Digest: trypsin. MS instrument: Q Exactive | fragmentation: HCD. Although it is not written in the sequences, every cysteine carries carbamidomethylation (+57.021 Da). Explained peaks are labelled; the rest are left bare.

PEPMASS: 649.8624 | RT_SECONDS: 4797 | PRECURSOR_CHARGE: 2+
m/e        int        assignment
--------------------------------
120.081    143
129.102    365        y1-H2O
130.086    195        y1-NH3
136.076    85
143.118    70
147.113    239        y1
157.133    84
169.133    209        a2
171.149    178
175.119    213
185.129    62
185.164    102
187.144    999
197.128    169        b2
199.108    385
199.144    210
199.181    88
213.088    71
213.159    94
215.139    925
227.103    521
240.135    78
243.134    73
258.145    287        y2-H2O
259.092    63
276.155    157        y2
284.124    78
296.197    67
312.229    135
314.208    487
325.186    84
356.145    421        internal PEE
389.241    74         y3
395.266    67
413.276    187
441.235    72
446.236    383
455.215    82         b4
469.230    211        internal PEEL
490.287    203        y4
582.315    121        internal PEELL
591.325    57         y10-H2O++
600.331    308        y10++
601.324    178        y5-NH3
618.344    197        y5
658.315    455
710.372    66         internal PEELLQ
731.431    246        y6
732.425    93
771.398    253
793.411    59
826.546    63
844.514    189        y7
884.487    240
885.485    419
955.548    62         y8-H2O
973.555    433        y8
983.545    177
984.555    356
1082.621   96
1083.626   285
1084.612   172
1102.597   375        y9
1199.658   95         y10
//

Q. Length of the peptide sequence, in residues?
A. Residue count: 11.

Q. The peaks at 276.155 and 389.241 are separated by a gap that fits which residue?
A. Spacing 113.086 -> leucine or isoleucine (L/I), residue mass 113.084.

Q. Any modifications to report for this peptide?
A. No.

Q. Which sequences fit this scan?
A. VPEELLQTIEK [0.99]
Likely interfering peptide: TIVVILPDAAER (2+), giving 175.119 y1 | 215.139 b2 | 314.208 b3 | 413.276 b4 | 446.236 y4 | 658.315 y6 | 771.398 y7 | 884.487 y8 | 1082.621 y10